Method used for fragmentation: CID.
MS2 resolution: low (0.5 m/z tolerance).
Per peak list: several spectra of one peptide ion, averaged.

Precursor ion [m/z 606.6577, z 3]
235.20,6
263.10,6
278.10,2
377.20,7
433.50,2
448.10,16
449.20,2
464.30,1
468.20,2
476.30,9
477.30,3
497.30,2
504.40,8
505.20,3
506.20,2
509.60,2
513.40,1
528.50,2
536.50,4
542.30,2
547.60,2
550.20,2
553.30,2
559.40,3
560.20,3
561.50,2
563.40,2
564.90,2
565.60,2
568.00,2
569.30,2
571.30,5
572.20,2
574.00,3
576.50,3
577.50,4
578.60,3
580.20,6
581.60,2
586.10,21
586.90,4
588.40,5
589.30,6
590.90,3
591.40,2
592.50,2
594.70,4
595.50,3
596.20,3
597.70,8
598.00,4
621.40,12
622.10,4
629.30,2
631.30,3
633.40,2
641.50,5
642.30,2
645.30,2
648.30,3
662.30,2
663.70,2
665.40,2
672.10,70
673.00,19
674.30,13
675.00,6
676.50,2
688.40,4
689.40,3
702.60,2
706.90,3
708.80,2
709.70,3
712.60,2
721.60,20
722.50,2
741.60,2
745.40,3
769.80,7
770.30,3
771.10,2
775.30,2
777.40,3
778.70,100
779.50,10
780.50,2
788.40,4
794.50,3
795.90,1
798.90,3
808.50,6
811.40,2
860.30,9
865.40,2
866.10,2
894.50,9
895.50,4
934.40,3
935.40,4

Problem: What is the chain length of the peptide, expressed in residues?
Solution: It has 16 residues.

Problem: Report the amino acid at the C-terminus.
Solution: Lysine [K].

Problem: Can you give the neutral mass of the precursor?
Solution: 1816.951 Da, i.e. (m/z − 1.00728) × 3.

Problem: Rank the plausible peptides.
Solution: VYNVTAYLPYHPVGPK (0.99)

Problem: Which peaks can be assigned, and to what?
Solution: 235.20 is a2; 263.10 is b2; 377.20 is b3; 448.10 is y8^2; 476.30 is b4; 477.30 is b4 isotope; 504.40 is y9^2; 586.10 is y10^2; 621.40 is y11^2; 648.30 is b6; 672.10 is y12^2; 721.60 is y13^2; 778.70 is y14^2; 860.30 is y15^2; 894.50 is y8; 895.50 is y8 isotope

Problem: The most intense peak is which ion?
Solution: m/z 778.70 represents y14^2, namely the last 14 residues (NVTAYLPYHPVGPK), charge 2+.

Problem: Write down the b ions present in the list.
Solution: b2, b3, b4 and b6.